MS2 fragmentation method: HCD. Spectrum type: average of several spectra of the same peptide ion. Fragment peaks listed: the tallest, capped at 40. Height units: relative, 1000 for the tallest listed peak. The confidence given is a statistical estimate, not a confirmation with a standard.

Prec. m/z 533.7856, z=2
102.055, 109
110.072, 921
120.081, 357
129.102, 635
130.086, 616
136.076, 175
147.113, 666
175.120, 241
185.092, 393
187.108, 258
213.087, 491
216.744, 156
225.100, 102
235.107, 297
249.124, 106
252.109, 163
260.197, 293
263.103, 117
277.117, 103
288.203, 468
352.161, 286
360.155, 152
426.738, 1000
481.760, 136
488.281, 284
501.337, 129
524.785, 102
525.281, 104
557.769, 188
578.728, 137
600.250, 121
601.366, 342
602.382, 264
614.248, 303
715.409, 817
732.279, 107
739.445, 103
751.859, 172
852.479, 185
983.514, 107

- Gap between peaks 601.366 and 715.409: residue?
  That is a gap of 114.043, so it matches asparagine (N) (residue mass 114.043).

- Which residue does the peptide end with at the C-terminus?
  It is arginine (R).

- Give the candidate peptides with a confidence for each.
  DVHNLAELR (99%)

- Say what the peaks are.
  175.120 (y1) | 288.203 (y2) | 488.281 (y4) | 601.366 (y5) | 715.409 (y6) | 426.738 (y7 2+) | 352.161 (b3) | 187.108 (a2) | 524.785 (parent-H2O 2+) | 252.109 (HN internal) | 102.055 (imm. E) | 110.072 (imm. H) | 525.281 (parent-H2O 2+ isotope)